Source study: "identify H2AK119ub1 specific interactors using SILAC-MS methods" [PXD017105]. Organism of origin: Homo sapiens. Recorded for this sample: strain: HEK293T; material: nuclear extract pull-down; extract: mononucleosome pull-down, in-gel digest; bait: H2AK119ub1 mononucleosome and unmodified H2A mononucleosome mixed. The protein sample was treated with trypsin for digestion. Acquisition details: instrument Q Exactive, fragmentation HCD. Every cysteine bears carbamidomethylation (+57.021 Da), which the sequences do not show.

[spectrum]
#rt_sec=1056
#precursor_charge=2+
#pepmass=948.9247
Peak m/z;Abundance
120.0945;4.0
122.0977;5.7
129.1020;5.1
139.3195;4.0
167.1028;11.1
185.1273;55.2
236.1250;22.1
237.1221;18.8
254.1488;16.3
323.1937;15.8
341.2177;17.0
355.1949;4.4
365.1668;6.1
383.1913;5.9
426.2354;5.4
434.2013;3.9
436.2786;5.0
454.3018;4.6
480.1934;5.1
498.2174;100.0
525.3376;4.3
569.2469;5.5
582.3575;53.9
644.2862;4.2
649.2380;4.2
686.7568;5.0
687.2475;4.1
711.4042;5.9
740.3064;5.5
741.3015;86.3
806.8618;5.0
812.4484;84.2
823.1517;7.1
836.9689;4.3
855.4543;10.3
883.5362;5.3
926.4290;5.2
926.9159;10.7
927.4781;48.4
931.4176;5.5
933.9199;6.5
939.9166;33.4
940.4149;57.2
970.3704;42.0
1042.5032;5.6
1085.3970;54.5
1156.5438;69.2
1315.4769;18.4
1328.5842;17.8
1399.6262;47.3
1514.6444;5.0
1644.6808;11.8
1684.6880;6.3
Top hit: SR(+10.01)EDAGDNDDTEGAIGVR(+10.01)
Estimated probability: 99%
Alternative assignments: -
Formula: C60[13C]12H117N17[15N]8O34; Monoisotopic mass: 1895.8360 Da; Matched intensity: 82%; Bonds covered: 14 of 17; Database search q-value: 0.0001; Protein's organism: Homo sapiens; Observed mass: 1895.835 Da; Order taken from the database: S1-R2, G6-D7, G16-V17
Peak identities: b4 at 498.2174 | b7 at 741.3015 | y8 at 812.4484 | y11 at 1156.5438 | parent-NH3++ at 940.4149 | y1 at 185.1273 | b10 at 1085.3970 | y6 at 582.3575 | y9 at 927.4781 | y14 at 1399.6262 | b9 at 970.3704 | parent-H2O++ at 939.9166 | b2-NH3 at 237.1221 | b12 at 1315.4769 | y13 at 1328.5842 | y3 at 341.2177 | b2 at 254.1488 | y7 at 711.4042 | b3 at 383.1913 | y10 at 1042.5032 | b5 at 569.2469 | y15 at 1514.6444 | b13++ at 686.7568 | y4 at 454.3018 | a3 at 355.1949 | y5 at 525.3376 | b12-H2O++ at 649.2380